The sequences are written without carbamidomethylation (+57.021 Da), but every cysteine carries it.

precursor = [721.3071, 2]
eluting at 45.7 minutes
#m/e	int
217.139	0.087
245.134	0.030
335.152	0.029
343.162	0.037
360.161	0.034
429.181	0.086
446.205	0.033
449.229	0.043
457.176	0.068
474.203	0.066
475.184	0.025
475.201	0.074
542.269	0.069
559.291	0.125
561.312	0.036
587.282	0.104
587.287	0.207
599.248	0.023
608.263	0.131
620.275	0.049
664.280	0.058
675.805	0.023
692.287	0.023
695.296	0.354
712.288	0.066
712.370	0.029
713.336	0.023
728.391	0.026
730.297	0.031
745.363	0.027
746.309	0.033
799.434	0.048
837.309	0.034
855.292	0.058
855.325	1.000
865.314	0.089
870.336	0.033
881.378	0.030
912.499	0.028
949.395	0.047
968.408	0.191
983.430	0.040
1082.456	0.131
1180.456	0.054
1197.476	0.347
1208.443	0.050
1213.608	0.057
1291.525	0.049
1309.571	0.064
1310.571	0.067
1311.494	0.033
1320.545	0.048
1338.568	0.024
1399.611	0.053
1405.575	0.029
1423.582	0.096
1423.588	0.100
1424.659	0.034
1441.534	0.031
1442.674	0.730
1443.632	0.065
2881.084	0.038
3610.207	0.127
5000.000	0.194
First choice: MIDNICSCLCR - secure, 99%
Molecular formula: C55H96N18O19S4
Monoisotopic mass: 1440.5982 Da
Error: +1.0 ppm
Backbone bonds with an ion: 8 of 10
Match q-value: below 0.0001
Precursor neutral mass: 1440.600 Da
What each peak is: y2 at 335.152, y4 at 608.263, y5 at 695.296, y6 at 855.325, y7 at 968.408, y8 at 1082.456, y9 at 1197.476, y9++ at 599.248, y10 at 1310.571, b2 at 245.134, b3 at 360.161, b4 at 474.203, b5 at 587.287, y6-H2O at 837.309, y9-NH3 at 1180.456, b4-NH3 at 457.176, b6-NH3 at 730.297, a2 at 217.139, a4 at 446.205, a5 at 559.291, p-H2O++ at 712.288, int(IDN) at 343.162, int(NICS) at 475.201

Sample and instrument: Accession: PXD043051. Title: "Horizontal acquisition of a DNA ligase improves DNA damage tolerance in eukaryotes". Organism(s): Adineta vaga. Experimental condition: material: whole animal soluble protein extract. Peptides were produced with trypsin as the protease. These spectra were measured on timsTOF Pro.